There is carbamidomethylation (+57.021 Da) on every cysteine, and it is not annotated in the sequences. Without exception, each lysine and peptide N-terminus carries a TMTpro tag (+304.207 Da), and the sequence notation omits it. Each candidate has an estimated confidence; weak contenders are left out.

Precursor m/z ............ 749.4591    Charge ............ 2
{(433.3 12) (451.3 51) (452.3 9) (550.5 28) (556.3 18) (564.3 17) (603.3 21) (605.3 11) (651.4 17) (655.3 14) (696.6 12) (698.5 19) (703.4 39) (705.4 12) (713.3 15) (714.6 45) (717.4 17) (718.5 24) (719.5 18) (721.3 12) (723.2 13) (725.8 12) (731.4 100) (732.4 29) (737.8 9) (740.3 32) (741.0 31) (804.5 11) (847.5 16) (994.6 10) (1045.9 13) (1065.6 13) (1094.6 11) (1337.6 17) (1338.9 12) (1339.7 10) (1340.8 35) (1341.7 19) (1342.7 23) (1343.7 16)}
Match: QATIESLK
Confidence in the match: high
Modified residues: only the fixed ones | Monoisotopic mass: 1496.9059 Da | Explained intensity: 25% | Backbone bonds with an ion: 7 of 7 | Protein: Transcription elongation factor A N-terminal and central domain-containing protein 2 (TCEANC2, Q96MN5) | Protein positions: 27-34 | Taxon: Homo sapiens | Precursor neutral mass: 1496.904 Da | Residues whose order the peaks leave open: none
Explained peaks: 451.3 -> y1, 740.3 -> prec-H2O++, 718.5 -> b4, 564.3 -> y2, 651.4 -> y3, 847.5 -> b5, 1065.6 -> y7, 433.3 -> b1 or y1-H2O, 605.3 -> b3, 994.6 -> y6, 452.3 -> y1 isotope

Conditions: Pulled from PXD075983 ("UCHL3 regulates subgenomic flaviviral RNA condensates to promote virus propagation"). The sample material stems from Homo sapiens. Conditions of this sample: strain: HEK293; material: streptavidin pulldown of cell lysate; extract: biotinylated proteins (BASU proximity labelling, streptavidin enrichment); mixed conditions: ZIKV sfRNA-BoxB or control RNA motif, Zika virus or mock infection. The sample was digested using trypsin. Fragmentation was carried out by CID, with Q Exactive HF as the instrument. MS2 resolution: low (0.5 m/z tolerance).